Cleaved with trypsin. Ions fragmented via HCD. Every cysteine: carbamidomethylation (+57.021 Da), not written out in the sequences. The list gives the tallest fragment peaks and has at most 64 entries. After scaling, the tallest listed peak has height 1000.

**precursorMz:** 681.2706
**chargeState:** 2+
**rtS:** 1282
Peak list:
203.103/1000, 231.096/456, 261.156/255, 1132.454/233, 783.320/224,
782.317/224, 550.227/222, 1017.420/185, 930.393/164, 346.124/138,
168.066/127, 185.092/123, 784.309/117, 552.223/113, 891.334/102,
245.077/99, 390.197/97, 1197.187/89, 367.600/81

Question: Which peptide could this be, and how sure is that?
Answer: TEDSFTMCENK, 99%

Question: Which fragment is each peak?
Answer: a2 203.103, b2 231.096, internal-ED 245.077, y2 261.156, b3 346.124, y3 390.197, y4 550.227, y6 782.317, y6 isotope 783.320

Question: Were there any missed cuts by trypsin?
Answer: Missed cleavages: none.

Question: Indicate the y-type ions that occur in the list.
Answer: y2, y3, y4 and y6.

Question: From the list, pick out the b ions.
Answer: b2 and b3.